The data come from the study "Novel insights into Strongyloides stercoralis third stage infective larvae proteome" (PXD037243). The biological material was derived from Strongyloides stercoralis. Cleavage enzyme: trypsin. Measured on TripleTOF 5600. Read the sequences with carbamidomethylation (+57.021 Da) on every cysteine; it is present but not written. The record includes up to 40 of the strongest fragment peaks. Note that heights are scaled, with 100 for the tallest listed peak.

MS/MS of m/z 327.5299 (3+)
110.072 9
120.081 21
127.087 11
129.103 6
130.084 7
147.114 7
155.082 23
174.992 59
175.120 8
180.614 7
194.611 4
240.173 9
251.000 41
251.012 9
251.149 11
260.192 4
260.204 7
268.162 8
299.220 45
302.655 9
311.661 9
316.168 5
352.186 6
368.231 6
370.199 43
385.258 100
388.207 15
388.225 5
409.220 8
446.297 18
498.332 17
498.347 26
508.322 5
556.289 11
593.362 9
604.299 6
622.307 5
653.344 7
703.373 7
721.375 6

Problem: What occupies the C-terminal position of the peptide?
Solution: That is lysine (K).

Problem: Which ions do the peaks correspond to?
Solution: 110.072 is immonium H, 120.081 is immonium F, 129.103 is y_1-H2O, 130.084 is y_1-NH3, 147.114 is y_1, 194.611 is b_3(2+), 251.149 is b_2, 260.192 is y_2, 302.655 is b_5-H2O(2+), 311.661 is b_5(2+), 352.186 is b_6-H2O(2+), 370.199 is b_3-H2O, 388.207 is b_3, 446.297 is y_4, 593.362 is y_5, 604.299 is b_5-H2O, 622.307 is b_5, 703.373 is b_6-H2O, 721.375 is b_6

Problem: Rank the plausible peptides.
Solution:
1) HLHFSVIK | confident, 99%

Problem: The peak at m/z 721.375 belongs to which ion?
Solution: m/z 721.375, ion b_6, the first 6 residues (HLHFSV), charge 1+.

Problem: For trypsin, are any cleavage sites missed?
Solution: Count: 0.

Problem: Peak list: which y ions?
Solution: y1, y2, y4 and y5.